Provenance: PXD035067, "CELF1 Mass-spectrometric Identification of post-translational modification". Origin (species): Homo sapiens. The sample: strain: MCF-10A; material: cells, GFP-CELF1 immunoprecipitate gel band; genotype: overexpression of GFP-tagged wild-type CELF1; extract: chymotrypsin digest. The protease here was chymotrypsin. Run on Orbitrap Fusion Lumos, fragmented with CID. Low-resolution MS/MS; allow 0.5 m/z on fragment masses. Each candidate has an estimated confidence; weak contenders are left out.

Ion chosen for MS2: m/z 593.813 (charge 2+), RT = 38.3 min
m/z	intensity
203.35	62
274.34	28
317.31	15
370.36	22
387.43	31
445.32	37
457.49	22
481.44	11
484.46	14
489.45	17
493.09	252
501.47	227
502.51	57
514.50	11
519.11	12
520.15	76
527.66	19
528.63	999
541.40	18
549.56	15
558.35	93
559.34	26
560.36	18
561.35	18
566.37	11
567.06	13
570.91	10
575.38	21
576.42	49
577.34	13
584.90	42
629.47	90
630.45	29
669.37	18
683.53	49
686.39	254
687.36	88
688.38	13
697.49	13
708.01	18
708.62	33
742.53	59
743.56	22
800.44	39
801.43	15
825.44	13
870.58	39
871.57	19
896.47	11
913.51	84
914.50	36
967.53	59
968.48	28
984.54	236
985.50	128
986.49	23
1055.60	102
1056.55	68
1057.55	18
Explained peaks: 203.35 (y2), 274.34 (y3), 387.43 (y4), 501.47 (y5), 629.47 (y6), 742.53 (y7), 870.58 (y8), 445.32 (b4), 558.35 (b5), 686.39 (b6), 800.44 (b7), 913.51 (b8), 984.54 (b9), 1055.60 (b10), 967.53 (b9-NH3), 584.90 (p-H2O 2+), 502.51 (y5 13C), 559.34 (b5 13C), 630.45 (y6 13C), 687.36 (b6 13C), 743.56 (y7 13C), 801.43 (b7 13C), 871.57 (y8 13C), 914.50 (b8 13C), 968.48 (b9-NH3 13C), 985.50 (b9 13C), 1056.55 (b10 13C)
Proposed sequence: NAMQLQNLAAL
Conf.: very strong
Molecular formula: C50H87N15O16S; Explained intensity: 52%; Backbone bonds with an ion: 8 of 10; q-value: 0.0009; Organism: Homo sapiens